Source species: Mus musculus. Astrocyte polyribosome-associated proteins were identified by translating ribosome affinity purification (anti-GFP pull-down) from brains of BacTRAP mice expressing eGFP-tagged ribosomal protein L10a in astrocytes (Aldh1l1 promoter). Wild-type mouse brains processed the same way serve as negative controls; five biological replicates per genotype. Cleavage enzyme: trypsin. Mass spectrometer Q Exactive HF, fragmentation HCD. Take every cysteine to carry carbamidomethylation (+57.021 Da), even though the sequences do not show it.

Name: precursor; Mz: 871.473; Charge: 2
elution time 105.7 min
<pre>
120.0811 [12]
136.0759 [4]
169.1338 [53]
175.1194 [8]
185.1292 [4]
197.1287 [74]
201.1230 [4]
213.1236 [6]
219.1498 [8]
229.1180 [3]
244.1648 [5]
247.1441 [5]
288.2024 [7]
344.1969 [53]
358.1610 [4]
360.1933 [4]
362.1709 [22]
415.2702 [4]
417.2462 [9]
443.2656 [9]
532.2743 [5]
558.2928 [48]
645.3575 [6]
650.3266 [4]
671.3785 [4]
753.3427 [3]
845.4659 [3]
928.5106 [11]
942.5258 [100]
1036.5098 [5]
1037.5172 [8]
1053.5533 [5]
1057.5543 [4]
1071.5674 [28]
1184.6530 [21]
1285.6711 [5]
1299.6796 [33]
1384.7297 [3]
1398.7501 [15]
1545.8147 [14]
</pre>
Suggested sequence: (+26)-AVFVDLEPTVIDEIR
Assignment confidence: good
Theoretical neutral mass: 1740.9298 Da
Source protein: Tubulin alpha-4A chain (Tuba4a, P68368)
Species: Mus musculus
Order taken from the database: A1-V2, T9-V10
Fragment ions: 120.0811 -> imm. F | 169.1338 -> a2 | 175.1194 -> y1 | 197.1287 -> b2 | 201.1230 -> TV internal | 219.1498 -> VF-CO internal | 229.1180 -> DL internal | 247.1441 -> VF internal | 288.2024 -> y2 | 344.1969 -> b3 | 358.1610 -> DLE internal | 362.1709 -> FVD internal | 415.2702 -> a4 | 417.2462 -> y3 | 443.2656 -> b4 | 532.2743 -> y4 | 558.2928 -> b5 | 645.3575 -> y5 | 671.3785 -> b6 | 845.4659 -> y7 | 942.5258 -> y8 | 1053.5533 -> y9-H2O | 1071.5674 -> y9 | 1184.6530 -> y10 | 1299.6796 -> y11 | 1398.7501 -> y12 | 1545.8147 -> y13